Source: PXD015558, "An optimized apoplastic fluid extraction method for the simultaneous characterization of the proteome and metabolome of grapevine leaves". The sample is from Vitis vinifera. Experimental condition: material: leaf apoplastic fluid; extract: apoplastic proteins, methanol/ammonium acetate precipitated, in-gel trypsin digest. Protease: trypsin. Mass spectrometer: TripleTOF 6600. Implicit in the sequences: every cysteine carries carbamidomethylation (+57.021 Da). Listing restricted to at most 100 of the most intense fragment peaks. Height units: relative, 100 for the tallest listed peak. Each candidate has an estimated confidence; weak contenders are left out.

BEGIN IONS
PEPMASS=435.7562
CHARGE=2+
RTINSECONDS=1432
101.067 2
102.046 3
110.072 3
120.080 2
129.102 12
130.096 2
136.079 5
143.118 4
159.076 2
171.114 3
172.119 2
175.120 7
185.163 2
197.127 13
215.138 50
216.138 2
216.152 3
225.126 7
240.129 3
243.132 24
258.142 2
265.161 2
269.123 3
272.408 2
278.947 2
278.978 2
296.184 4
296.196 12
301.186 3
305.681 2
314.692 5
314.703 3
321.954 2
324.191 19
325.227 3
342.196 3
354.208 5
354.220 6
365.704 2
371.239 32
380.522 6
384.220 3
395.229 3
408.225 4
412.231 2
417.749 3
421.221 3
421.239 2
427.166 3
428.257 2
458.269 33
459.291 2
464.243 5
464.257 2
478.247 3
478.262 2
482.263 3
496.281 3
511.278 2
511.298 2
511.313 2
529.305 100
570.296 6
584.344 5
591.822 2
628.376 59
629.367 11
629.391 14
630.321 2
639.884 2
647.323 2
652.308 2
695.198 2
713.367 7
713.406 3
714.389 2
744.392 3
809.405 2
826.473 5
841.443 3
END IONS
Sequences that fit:
1) ELVASPVR - very strong, 98%
Modified residues: none; Intensity explained: 66%; Backbone bonds with an ion: 5 of 7; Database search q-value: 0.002; Residues the ladder does not order: E1-L2, P6-V7
What each peak is: internal VA-CO = 143.118, internal AS = 159.076, internal VA = 171.114, y(1) = 175.120, internal PV = 197.127, a(2) = 215.138, a(2) isotope = 216.138, b(2)-H2O = 225.126, internal VAS-H2O = 240.129, b(2) = 243.132, internal VAS = 258.142, y(5)++ = 265.161, y(6)-H2O++ = 305.681, y(6)++ = 314.692, b(3)-H2O = 324.191, b(3) = 342.196, y(3)-NH3 = 354.208, y(3) = 371.239, b(4)-H2O = 395.229, y(4) = 458.269, b(5)-H2O = 482.263, y(5)-H2O = 511.298, y(5) = 529.305, y(6) = 628.376